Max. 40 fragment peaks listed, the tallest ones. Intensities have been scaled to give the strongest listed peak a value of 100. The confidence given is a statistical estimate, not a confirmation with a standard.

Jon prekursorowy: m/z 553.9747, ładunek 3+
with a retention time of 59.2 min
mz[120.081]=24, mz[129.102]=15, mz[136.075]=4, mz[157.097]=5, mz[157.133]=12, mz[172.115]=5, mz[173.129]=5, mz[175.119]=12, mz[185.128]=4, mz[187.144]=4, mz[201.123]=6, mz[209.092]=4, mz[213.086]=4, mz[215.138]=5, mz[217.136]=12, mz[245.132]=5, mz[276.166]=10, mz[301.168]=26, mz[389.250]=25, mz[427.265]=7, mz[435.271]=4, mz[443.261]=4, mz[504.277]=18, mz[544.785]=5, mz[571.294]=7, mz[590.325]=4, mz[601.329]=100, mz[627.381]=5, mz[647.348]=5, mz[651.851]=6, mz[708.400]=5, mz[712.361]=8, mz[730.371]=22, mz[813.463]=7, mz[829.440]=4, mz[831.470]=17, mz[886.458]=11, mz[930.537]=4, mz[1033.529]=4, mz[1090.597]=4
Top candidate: ALK(gg)TVFGVEPDLTR
Assignment confidence: 0.99
Chemical formula: C74H122N20O23
Calculated monoisotopic mass: 1658.8992 Da
Matched intensity: 85%
Backbone bonds with an ion: 11 of 13
From protein: Cytosolic non-specific dipeptidase (Cndp2, Q9D1A2)
Residues: 400-413
Taxon: Mus musculus
Neutral mass: 1658.902 Da
Interpreted peaks: 120.08 [imm(F)]; 129.10 [GV-CO internal]; 157.10 [GV internal]; 157.13 [a2+]; 173.13 [TV-CO internal]; 175.12 [y1+]; 185.13 [b2+]; 187.14 [LT-CO internal]; 201.12 [TV internal]; 213.09 [PD internal]; 215.14 [LT internal]; 276.17 [y2+]; 301.17 [y5++]; 389.25 [y3+]; 427.27 [b3+]; 443.26 [K(gg)TV internal]; 504.28 [y4+]; 590.33 [K(gg)TVF internal]; 601.33 [y5+]; 627.38 [b5+]; 712.36 [y6-H2O+]; 730.37 [y6+]; 813.46 [b7-H2O+]; 829.44 [y7+]; 831.47 [b7+]; 886.46 [y8+]; 930.54 [b8+]; 1033.53 [y9+]

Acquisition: The sample analysed here came from Mus musculus. Experimental condition: material: macrophages; treatment: vehicle (PBS); extract: K-ε-GG ubiquitin remnant peptide enrichment. Digestion protease: trypsin. Data were collected with HCD fragmentation on Q Exactive.